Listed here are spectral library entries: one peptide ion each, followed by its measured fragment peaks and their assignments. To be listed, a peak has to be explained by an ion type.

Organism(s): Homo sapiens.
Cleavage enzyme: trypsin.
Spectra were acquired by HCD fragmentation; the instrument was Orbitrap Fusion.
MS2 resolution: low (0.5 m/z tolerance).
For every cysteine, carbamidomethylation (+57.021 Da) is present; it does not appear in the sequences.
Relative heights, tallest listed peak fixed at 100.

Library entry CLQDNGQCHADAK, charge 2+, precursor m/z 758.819
129.17	11	y1-H2O
133.15	8	a1
147.17	8	y1
218.26	30	y2
246.19	100	a2
274.22	37	b2
333.21	17	y3
402.27	19	b3
404.36	16	y4
415.16	40	y7^2
500.22	12	b4-NH3
517.39	13	b4
541.33	18	y5
622.43	9	y11^2
701.35	20	y6
750.19	39	precursor-H2O^2
799.50	6	b7-NH3
812.42	6	y7-NH3
829.34	8	y7
886.44	29	y8
887.48	8	y8+i
976.45	6	b8
983.50	9	y9-NH3
1000.50	28	y9
1001.45	15	y9+i
1098.50	15	y10-NH3
1113.42	6	b9
1115.48	60	y10
1116.51	30	y10+i
1225.54	7	y11-H2O
1226.52	47	y11-NH3
1227.59	20	y11-NH3+i
1243.56	29	y11
1244.57	22	y11+i
1299.62	21	b11
1300.69	8	b11+i
ID confidence: secure, 99%